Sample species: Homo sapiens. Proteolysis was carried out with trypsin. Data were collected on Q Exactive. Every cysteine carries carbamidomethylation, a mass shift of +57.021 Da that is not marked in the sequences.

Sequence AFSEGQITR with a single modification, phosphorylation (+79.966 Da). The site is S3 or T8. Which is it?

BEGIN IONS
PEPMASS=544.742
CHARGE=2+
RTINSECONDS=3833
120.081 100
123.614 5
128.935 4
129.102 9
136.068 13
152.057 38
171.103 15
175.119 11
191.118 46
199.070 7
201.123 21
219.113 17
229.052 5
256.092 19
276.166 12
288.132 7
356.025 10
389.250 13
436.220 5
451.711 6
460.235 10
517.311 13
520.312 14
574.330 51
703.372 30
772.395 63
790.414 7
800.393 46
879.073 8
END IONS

ion(s): y(4) at 517.311, y(5) at 574.330 and y(6) at 703.372 | fits: S3 | does not fit: T8. Site: S3. Peptide: AFS(+79.97)EGQITR.

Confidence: confident
Peak identities: {"120.081": "imm F", "772.395": "y(7)-H3PO4", "574.330": "y(5)", "191.118": "a(2)", "703.372": "y(6)", "219.113": "b(2)", "517.311": "y(4)", "389.250": "y(3)", "276.166": "y(2)", "175.119": "y(1)", "460.235": "y(8)-H3PO4 2+", "288.132": "b(3)-H3PO4"}